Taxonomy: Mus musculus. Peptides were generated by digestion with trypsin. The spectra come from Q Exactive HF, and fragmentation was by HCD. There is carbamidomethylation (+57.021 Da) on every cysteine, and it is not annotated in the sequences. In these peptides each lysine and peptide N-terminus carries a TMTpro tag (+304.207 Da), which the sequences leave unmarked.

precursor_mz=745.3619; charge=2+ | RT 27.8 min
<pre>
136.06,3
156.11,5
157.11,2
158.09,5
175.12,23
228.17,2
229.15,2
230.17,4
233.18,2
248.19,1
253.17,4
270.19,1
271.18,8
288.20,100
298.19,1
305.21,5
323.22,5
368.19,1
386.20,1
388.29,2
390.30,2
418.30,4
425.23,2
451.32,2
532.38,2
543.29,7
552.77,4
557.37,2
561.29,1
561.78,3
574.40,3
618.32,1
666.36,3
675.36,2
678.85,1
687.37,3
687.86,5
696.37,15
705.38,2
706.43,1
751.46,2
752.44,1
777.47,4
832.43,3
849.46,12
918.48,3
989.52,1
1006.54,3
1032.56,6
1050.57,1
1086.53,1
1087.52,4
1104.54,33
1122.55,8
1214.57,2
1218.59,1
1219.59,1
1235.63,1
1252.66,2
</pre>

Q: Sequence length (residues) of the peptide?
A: 9 amino acid residues.

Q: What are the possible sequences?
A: LRCDS[Phospho]ADLR (prob. 99%)

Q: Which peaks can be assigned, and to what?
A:
y1-18 157.11
y1-17 158.09
y1 175.12
y2-18 270.19
y2-17 271.18
y2 288.20
whole tag 305.21
y3-17 386.20
a1 390.30
b1 418.30
b4^2 425.23
y5-98 543.29
b7-98^2 552.77
b2-17 557.37
b2 574.40
parent-98^2 696.37
a3 706.43
b4-17 832.43
b4 849.46
b5-98 918.48
b6-98 989.52
b7-98 1104.54

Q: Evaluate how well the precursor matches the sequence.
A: Compared with the calculated m/z (745.3613), the error amounts to +0.8 ppm.